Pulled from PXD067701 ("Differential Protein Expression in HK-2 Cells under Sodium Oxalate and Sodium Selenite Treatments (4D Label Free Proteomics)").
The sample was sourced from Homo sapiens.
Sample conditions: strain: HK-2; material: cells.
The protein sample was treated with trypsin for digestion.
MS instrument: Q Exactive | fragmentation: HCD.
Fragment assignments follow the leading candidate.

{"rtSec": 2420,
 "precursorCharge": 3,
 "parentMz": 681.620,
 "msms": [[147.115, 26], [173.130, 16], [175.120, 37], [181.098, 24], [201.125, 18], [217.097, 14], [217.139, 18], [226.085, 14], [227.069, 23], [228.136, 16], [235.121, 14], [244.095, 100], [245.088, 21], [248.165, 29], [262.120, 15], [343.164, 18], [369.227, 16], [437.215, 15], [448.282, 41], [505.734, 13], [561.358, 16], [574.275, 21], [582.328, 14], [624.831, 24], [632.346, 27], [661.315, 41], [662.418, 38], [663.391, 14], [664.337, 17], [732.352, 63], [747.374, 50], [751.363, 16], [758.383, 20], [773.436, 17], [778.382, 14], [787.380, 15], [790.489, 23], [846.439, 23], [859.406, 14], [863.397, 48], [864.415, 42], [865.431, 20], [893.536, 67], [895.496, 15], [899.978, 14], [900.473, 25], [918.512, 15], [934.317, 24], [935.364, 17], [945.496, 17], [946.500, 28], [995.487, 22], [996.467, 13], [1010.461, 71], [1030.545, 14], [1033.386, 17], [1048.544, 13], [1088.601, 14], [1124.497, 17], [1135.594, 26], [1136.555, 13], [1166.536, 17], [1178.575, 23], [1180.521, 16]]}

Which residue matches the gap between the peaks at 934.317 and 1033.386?
The gap comes to 99.069. The residue that fits is valine (V), residue mass 99.068.

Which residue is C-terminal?
The residue is arginine (R).

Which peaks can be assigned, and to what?
mz,ion
1010.461,y8
732.352,y6
863.397,y7
661.315,y5
175.120,y1
934.317,b9
574.275,y4
1033.386,b10
1166.536,y10
228.136,int(AGV)
437.215,y3
505.734,y8++

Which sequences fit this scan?
C[Carbamidomethyl]PSDEC[Carbamidomethyl]GAGVFMASHFDR
Reliability: near certain, 99%

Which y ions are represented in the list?
y1, y3, y4, y5, y6, y7, y8 and y10.

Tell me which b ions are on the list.
b9 and b10.

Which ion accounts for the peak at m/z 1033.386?
Peak at m/z 1033.386, assigned b10: the first 10 residues (CPSDECGAGV), charge 1+.

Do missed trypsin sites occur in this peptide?
No, none.